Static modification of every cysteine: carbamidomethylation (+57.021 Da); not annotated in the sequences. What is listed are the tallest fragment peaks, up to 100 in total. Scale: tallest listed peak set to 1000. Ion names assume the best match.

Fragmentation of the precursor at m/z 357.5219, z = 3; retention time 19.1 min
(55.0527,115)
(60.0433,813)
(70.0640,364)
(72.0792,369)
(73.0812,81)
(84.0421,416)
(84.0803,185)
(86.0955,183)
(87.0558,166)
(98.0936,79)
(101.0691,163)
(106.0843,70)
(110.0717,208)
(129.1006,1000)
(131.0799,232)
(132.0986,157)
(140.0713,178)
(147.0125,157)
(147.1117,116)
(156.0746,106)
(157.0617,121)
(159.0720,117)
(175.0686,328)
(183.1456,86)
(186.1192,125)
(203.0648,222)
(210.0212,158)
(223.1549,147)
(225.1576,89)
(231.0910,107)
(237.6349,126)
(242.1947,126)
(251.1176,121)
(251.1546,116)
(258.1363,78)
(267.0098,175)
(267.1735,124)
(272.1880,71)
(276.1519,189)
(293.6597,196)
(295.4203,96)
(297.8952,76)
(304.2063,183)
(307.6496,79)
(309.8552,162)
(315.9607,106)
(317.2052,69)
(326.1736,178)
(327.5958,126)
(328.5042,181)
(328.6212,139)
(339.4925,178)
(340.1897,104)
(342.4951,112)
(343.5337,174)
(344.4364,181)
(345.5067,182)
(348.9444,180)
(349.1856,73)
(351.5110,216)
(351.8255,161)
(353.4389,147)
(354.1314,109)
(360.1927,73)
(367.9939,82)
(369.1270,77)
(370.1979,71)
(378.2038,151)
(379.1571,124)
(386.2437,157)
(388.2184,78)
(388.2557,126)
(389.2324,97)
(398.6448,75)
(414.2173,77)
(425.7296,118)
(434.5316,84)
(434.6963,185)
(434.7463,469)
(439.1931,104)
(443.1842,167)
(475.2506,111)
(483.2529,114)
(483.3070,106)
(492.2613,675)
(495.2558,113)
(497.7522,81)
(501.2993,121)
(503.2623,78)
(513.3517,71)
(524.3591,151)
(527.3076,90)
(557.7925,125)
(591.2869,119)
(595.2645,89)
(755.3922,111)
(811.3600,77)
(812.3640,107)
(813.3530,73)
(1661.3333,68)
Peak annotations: 147.11 (y1 +K), 388.26 (y4 +AGL), 755.39 (y7 +HTE), 378.20 (y7 2+), 434.75 (y8 2+ +L), 492.26 (y9 2+ +D), 203.06 (b2 +SD), 811.36 (b8), 129.10 (y1-H2O), 186.12 (y4-NH3 2+), 483.25 (y9-H2O 2+), 60.04 (a1), 175.07 (a2), 351.51 (prec-H2O 3+), 439.19 (int. HTEA), 84.08 (Imm-K-NH3), 86.10 (Imm-L/I), 110.07 (Imm-H)
Top candidate: SDLHTEAGLK
Reliability: 98%
Runners-up: -
Elemental formula: C45H75N13O17 | Monoisotopic mass: 1069.5404 Da | Matched intensity: 33% | Bonds covered: 6 of 9 | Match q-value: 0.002 | Protein match: Elongation factor 1-beta 1 (L484_022530, W9R533) | Protein positions: 6-15 | Measured neutral mass: 1069.544 Da | Specificity: one end was not made by the enzyme | Order not shown by the fragments: H4-E6, A7-G8

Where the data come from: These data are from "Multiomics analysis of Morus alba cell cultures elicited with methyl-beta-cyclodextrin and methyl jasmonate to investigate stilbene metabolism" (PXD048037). Derived from Morus alba. Recorded for this sample: material: suspension culture cells; extract: total protein, phenol extraction, tryptic digest. Proteins were cut into peptides with trypsin. MS instrument: 6550 iFunnel Q-TOF LC/MS | fragmentation: CID.